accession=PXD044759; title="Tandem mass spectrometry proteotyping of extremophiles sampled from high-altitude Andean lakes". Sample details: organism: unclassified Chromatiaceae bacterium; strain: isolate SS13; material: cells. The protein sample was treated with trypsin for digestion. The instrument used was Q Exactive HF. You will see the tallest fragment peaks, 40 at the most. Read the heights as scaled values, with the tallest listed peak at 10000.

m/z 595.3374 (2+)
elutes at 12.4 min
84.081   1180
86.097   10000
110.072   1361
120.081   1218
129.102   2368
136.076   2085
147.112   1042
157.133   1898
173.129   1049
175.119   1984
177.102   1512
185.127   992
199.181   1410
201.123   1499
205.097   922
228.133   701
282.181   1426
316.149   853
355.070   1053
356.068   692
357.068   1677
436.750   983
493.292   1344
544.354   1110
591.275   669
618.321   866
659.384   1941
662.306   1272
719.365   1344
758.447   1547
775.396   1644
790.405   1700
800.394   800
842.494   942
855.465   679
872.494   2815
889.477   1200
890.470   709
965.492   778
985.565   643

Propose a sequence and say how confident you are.
GFINVDKQLR
Confidence: 99%

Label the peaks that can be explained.
- Imm-L/I, 86.097
- y7, 872.494
- y1, 175.119
- y5, 659.384
- y6, 758.447
- a2, 177.102
- y8 2+, 493.292
- Imm-F, 120.081
- Imm-K-NH3, 84.081
- y4, 544.354
- y7 2+, 436.750
- b2, 205.097
- int IN, 228.133
- y7-NH3, 855.465